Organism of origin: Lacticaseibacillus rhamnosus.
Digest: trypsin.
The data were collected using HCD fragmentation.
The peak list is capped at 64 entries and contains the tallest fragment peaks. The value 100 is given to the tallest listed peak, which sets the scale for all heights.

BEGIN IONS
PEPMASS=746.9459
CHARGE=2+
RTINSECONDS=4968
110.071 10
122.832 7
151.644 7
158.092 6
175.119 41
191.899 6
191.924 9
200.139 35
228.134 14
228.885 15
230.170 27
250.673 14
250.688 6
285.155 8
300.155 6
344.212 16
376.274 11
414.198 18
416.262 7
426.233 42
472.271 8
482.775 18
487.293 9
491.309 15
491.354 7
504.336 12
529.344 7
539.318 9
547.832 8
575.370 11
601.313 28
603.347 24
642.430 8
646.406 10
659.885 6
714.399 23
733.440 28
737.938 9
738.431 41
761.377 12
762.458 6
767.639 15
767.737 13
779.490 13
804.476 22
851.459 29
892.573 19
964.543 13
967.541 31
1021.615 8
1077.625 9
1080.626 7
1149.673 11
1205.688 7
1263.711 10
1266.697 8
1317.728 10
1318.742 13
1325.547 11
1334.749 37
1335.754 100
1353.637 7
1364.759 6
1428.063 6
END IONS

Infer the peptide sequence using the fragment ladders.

With a charge of 2+, the precursor at m/z 746.9459 amounts to 1491.877 Da as a neutral molecule.

From the C-terminus, the y series, with water plus one proton (19.018) as its origin:
y1 175.119: +156.101 = R
y3 416.262: +241.143 = a gap, perhaps L/I + Q
y4 529.344: +113.082 = L/I
y5 642.430: +113.086 = L/I
y6 779.490: +137.060 = H
y7 892.573: +113.083 = L/I
y8 1021.615: +129.042 = E
y9 1149.673: +128.058 = Q
From the end of the y ladder to the whole peptide (MH+): 343.21 = N with the terminal +229.16

For the b series, read from the N-terminus and start from a proton (1.007):
b1 344.212: +343.205 = N with the terminal +229.16
b2 472.271: +128.059 = Q
b3 601.313: +129.042 = E
b4 714.399: +113.086 = L/I
b5 851.459: +137.060 = H
b6 964.543: +113.084 = L/I
b7 1077.625: +113.082 = L/I
b8 1205.688: +128.063 = Q
Difference between MH+ less water and the last b ion: 269.19 = a gap, perhaps L/I + R

The complement of y 175.119 lies 113.08 from b 1205.688: L/I

The matched peptide reads [TMT6plex]-NQELHILQIR and has a calculated mass of 1491.872 Da. The mass differences alone cannot distinguish L from I.

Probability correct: 99%
Assignments: H immonium at 110.071, y1-NH3 at 158.092, y1 at 175.119, tag ion at 230.170, b1 at 344.212, y3 at 416.262, b5^2 at 426.233, b2 at 472.271, b6^2 at 482.775, y4 at 529.344, b7^2 at 539.318, b3 at 601.313, b8^2 at 603.347, y5 at 642.430, b9^2 at 659.885, b4 at 714.399, prec-H2O^2 at 737.938, prec-NH3^2 at 738.431, y6-NH3 at 762.458, y6 at 779.490, b5 at 851.459, y7 at 892.573, b6 at 964.543, y8 at 1021.615, b7 at 1077.625, y9 at 1149.673, b8 at 1205.688